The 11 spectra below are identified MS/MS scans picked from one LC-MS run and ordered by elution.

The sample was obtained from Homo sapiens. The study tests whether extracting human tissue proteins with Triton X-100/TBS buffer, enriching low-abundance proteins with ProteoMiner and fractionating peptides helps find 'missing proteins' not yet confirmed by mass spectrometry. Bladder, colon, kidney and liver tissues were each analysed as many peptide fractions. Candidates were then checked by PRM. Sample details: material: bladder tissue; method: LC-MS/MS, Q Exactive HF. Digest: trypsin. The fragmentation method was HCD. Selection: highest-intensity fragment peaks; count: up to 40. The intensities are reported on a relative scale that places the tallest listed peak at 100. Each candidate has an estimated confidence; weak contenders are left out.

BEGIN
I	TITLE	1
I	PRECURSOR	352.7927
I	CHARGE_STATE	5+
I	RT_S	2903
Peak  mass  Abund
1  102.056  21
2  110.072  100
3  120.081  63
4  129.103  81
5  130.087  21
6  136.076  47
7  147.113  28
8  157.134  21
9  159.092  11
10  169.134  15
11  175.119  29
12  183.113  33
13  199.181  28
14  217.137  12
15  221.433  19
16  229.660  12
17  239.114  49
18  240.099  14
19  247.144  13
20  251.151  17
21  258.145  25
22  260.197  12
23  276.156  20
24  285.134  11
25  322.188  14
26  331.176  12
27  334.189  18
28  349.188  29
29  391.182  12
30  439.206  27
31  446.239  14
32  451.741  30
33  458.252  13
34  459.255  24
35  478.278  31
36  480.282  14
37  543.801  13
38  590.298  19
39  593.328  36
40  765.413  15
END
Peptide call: KGYPEVALHFVKDEK
Match confidence: 99%
Elemental formula: C82H126N20O23 | Calculated mass: 1758.9305 Da | Precursor error: -1.9 ppm | Matched intensity: 57%
Matched peaks: y1 at 147.113, y2 at 276.156, y3 at 391.182, y6 at 765.413, y7^2+ at 451.741, y9^2+ at 543.801, b3 at 349.188, b4 at 446.239, y1-H2O at 129.103, y1-NH3 at 130.087, y2-H2O at 258.145, b3-H2O at 331.176, int. FV at 247.144, int. LH at 251.151, int. HF at 285.134, int. ALH at 322.188, imm E at 102.056, imm H at 110.072, imm F at 120.081, imm Y at 136.076

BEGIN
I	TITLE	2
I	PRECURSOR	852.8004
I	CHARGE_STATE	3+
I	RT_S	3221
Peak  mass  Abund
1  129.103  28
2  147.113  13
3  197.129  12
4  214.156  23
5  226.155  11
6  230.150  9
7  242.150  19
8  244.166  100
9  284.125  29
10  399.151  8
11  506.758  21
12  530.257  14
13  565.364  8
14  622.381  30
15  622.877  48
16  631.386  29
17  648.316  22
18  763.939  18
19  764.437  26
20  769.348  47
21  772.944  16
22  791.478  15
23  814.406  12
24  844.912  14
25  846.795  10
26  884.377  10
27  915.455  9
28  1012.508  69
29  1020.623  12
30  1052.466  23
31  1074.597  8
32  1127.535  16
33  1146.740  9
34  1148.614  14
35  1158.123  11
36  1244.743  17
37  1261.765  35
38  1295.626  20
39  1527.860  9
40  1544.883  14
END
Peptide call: QLTKPRPVILDPADPTGNLGGGDPK
Match confidence: 90%
Elemental formula: C112H186N32O36 | Calculated mass: 2555.3708 Da | Precursor error: +3.4 ppm | Matched intensity: 83%
Matched peaks: y1 at 147.113, y2 at 244.166, y6 at 530.257, y9 at 814.406, y10 at 915.455, y11 at 1012.508, y11^2+ at 506.758, y12 at 1127.535, y14 at 1295.626, y14^2+ at 648.316, y23^2+ at 1158.123, b2 at 242.150, b10 at 1146.740, b11 at 1261.765, b11^2+ at 631.386, b14 at 1544.883, b14^2+ at 772.944, y1-H2O at 129.103, y2-H2O at 226.155, b10-NH3^2+ at 565.364, b11-NH3 at 1244.743, b11-H2O^2+ at 622.381, b11-NH3^2+ at 622.877, b14-NH3 at 1527.860, b14-H2O^2+ at 763.939, b14-NH3^2+ at 764.437, a2 at 214.156, prec-H2O^3+ at 846.795, int. PV at 197.129, int. TK at 230.150, int. DPA at 284.125, int. DPAD at 399.151

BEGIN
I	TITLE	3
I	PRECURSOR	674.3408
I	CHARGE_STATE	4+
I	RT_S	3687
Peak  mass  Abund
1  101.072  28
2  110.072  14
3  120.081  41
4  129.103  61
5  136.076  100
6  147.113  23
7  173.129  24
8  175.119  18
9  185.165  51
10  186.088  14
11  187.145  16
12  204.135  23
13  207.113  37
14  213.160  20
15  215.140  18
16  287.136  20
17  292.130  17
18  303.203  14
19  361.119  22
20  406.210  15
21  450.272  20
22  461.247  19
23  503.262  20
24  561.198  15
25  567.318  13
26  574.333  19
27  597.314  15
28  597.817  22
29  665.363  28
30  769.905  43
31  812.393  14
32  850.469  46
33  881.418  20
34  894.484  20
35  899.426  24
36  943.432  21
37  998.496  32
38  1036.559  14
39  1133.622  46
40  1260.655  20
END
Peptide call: KYGGPPPDSVYSGQQPSVGTEIFVGK
Match confidence: 90%
Elemental formula: C122H184N30O39 | Calculated mass: 2693.3337 Da | Precursor error: +0.1 ppm | Matched intensity: 53%
Matched peaks: y1 at 147.113, y2 at 204.135, y3 at 303.203, y4 at 450.272, y8 at 850.469, y11 at 1133.622, y11^2+ at 567.318, b4 at 406.210, b5 at 503.262, b8 at 812.393, b9 at 899.426, b10 at 998.496, y1-H2O at 129.103, b9-H2O at 881.418, int. GQ at 186.088, imm Q at 101.072, imm F at 120.081, imm Y at 136.076

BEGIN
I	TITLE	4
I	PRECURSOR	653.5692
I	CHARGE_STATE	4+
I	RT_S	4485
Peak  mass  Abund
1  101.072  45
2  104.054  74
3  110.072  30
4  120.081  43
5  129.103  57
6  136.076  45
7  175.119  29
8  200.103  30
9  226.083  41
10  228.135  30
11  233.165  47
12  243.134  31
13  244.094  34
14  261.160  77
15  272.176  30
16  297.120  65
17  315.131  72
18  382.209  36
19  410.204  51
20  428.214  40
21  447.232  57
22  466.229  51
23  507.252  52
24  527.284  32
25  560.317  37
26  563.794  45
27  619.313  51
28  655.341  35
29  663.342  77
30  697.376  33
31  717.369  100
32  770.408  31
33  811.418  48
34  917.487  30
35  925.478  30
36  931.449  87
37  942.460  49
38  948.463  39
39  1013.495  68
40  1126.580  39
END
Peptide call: ENALVQMADANQAQLAMNHLSGQR at M+1
Match confidence: 90%
Elemental formula: C106H176N36O37S2 | Calculated mass: 2609.2439 Da | Matched intensity: 61%
Matched peaks: y1 at 175.119, y4 at 447.232, y5 at 560.317, y6 at 697.376, y7 at 811.418, y8 at 942.460, y9 at 1013.495, y9^2+ at 507.252, y10 at 1126.580, y10^2+ at 563.794, y12^2+ at 663.342, b2 at 244.094, b3 at 315.131, b4 at 428.214, b5 at 527.284, b6 at 655.341, y11-NH3^2+ at 619.313, b2-H2O at 226.083, b3-H2O at 297.120, b4-H2O at 410.204, int. QA at 200.103, int. VQ at 228.135, imm Q at 101.072, imm M at 104.054, imm H at 110.072

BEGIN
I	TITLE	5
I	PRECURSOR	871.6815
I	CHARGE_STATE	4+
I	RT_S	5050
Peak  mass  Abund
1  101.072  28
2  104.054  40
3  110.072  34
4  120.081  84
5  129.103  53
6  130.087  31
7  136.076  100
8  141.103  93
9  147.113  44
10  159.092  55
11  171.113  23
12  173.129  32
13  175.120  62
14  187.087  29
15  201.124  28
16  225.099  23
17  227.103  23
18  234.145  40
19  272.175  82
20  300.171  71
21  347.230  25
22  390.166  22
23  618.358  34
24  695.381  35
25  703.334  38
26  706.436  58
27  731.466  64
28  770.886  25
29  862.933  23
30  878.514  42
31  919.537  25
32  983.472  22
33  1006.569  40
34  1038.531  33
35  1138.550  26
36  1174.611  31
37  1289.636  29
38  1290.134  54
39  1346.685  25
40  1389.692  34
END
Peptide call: LWSNGFSLDDGELRPYNEPTNAQFLESVKR at M+1
Match confidence: 90%
Elemental formula: C155H232N42O50 | Calculated mass: 3481.6902 Da | Matched intensity: 52%
Matched peaks: y1 at 175.120, y5 at 618.358, y7 at 878.514, y8 at 1006.569, y12^2+ at 695.381, y20^2+ at 1174.611, y22^2+ at 1289.636, y24^2+ at 1389.692, b2 at 300.171, a2 at 272.175, int. SL-CO at 173.129, int. SL at 201.124, int. EP at 227.103, imm Q at 101.072, imm F at 120.081, imm Y at 136.076, imm W at 159.092, y22^2+ iso1 at 1290.134

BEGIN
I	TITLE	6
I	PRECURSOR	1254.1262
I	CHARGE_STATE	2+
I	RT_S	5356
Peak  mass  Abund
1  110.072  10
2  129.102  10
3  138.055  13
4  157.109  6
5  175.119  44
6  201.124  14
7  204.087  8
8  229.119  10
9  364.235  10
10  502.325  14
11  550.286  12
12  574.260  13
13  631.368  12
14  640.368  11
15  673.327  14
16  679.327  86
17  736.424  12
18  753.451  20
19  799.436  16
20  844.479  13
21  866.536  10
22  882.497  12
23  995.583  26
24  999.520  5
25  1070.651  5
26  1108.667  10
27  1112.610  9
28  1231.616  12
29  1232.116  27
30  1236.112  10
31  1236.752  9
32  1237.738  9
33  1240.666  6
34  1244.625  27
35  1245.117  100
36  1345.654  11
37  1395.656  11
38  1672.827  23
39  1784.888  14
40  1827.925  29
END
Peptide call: RSSNEVLNVIQGNTTVDELMMR at M+1
Match confidence: 90%
Elemental formula: C102H176N32O37S2 | Calculated mass: 2505.2316 Da | Matched intensity: 53%
Matched peaks: y1 at 175.119, y4 at 550.286, y5 at 679.327, b5 at 574.260, b6 at 673.327, b9 at 999.520, b10 at 1112.610, b11 at 1240.666, b17 at 1827.925, y1-H2O at 157.109, prec-H2O^2+ at 1244.625, prec-NH3^2+ at 1245.117, int. TV at 201.124, int. EV at 229.119

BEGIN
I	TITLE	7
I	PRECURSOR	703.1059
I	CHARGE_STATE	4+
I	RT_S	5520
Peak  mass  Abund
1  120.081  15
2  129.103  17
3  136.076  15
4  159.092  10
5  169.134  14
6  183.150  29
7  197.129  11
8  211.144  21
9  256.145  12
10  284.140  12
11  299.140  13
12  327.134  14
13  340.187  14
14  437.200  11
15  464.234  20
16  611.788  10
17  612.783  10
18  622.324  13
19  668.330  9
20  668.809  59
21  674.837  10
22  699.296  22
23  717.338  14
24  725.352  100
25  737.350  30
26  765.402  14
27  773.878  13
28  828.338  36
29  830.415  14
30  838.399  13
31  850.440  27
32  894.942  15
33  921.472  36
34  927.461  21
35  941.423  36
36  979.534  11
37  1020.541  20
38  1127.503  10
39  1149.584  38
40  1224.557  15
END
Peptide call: IPVMYQHHTDLNPIEVAIDEMSKK at M+1
Match confidence: 90%
Elemental formula: C124H198N32O38S2 | Calculated mass: 2807.3986 Da | Matched intensity: 54%
Matched peaks: y5 at 622.324, y6 at 737.350, y7 at 850.440, y8 at 921.472, y9 at 1020.541, y10 at 1149.584, b2 at 211.144, b10^2+ at 611.788, b11^2+ at 668.330, b12^2+ at 725.352, b13^2+ at 773.878, b14^2+ at 830.415, b15^2+ at 894.942, y1-H2O at 129.103, a2 at 183.150, int. PV-CO at 169.134, int. PV at 197.129, int. PIE at 340.187, imm Y at 136.076

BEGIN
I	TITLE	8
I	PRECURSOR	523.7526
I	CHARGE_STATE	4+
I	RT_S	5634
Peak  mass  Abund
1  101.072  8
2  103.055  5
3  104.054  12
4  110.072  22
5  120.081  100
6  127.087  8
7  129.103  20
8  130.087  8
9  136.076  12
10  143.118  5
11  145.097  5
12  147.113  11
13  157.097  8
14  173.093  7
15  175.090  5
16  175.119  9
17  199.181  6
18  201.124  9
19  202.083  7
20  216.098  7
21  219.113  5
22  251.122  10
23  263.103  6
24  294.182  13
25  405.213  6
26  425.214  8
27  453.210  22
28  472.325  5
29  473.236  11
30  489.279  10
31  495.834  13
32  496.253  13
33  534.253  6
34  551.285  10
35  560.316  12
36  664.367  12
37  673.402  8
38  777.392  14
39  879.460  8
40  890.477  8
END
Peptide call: ATSNVFAMFDQSQIQEFK at M+1
Match confidence: 90%
Elemental formula: C93H139N23O30S | Calculated mass: 2089.9779 Da | Matched intensity: 55%
Matched peaks: y1 at 147.113, y2 at 294.182, y4 at 551.285, y5 at 664.367, y7 at 879.460, b2 at 173.093, b5 at 473.236, y1-H2O at 129.103, y1-NH3 at 130.087, y3-H2O at 405.213, y4-NH3 at 534.253, a2 at 145.097, int. SN at 202.083, int. QS at 216.098, int. FA at 219.113, int. FD at 263.103, imm Q at 101.072, imm M at 104.054, imm F at 120.081

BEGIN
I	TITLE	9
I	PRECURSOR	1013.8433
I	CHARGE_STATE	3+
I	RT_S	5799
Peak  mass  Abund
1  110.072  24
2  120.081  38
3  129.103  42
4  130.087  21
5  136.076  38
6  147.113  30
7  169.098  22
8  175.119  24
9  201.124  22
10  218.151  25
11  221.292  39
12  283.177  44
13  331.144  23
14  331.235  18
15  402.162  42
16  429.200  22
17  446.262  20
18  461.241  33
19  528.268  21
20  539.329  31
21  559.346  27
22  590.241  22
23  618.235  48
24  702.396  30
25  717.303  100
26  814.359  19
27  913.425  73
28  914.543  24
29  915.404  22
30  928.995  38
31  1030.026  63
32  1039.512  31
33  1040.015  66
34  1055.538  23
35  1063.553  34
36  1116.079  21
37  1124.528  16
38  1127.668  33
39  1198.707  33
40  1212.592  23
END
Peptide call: MADHYVPVPGGPNNNNYANVELILDIAK at M+1
Match confidence: 90%
Elemental formula: C135H208N36O42S | Calculated mass: 3037.4968 Da | Matched intensity: 49%
Matched peaks: y1 at 147.113, y2 at 218.151, y3 at 331.235, y4 at 446.262, y5 at 559.346, y10 at 1127.668, y11 at 1198.707, y20^2+ at 1063.553, b5 at 618.235, b6 at 717.303, b7 at 814.359, b8 at 913.425, b11 at 1124.528, y1-H2O at 129.103, y1-NH3 at 130.087, y2-NH3 at 201.124, a5 at 590.241, imm H at 110.072, imm Y at 136.076

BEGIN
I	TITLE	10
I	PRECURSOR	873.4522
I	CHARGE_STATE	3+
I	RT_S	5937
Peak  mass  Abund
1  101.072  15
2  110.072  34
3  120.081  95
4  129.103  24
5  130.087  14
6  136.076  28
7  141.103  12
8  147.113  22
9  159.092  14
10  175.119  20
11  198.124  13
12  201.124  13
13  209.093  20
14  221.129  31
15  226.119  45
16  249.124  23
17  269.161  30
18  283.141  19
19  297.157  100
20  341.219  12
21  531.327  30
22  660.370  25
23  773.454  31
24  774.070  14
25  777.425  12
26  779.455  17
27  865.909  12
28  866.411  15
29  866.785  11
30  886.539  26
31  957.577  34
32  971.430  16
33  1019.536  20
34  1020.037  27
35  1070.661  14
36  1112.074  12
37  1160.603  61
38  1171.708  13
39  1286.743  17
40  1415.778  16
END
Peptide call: [+42.0106]-QGAPGQGGGGGLSHEDTLALLEGLVSR
Match confidence: 90%
Elemental formula: C110H180N34O40 | Calculated mass: 2617.3096 Da | Precursor error: +9.6 ppm | Matched intensity: 47%
Matched peaks: y1 at 175.119, y5 at 531.327, y6 at 660.370, y7 at 773.454, y8 at 886.539, y9 at 957.577, y10 at 1070.661, y11 at 1171.708, y12 at 1286.743, y13 at 1415.778, y21^2+ at 1019.536, y23^2+ at 1112.074, y24^2+ at 1160.603, y24^3+ at 774.070, int. GAP at 226.119, int. PGQ at 283.141, imm Q at 101.072, imm H at 110.072, y21^2+ iso1 at 1020.037

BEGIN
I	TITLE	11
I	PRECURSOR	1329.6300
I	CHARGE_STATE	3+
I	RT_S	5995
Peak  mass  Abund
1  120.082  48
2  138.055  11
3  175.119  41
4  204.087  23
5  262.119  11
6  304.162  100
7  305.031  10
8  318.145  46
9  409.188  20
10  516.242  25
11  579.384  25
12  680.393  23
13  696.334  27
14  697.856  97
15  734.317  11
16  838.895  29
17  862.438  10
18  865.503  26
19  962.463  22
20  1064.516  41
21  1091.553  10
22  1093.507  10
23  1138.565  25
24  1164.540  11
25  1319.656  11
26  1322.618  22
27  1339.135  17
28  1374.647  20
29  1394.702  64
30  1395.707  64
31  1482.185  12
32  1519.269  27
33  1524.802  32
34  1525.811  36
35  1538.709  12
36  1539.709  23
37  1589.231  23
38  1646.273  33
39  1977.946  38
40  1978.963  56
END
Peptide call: STFFNVLTNSQASAENFPFC[+57.0215]TIDPNESRVPVPDER at M+1
Match confidence: 85%
Close rivals: STFFNVLTNSQASAEN[+0.9840]FPFC[+57.0215]TIDPNESRVPVPDER - 5%
Elemental formula: C174H261N47O59S | Calculated mass: 3984.8588 Da | Matched intensity: 54%
Matched peaks for the leading candidate: y1 at 175.119, y2 at 304.162, y4 at 516.242, y12 at 1394.702, y12^2+ at 697.856, y15^2+ at 862.438, y18^2+ at 1064.516, y27^2+ at 1538.709, y28^2+ at 1589.231, b6 at 696.334, b3-H2O at 318.145, int. FN at 262.119, int. FFN at 409.188, int. PFC[+57.0215]TID at 734.317, imm F at 120.082, y12 iso1 at 1395.707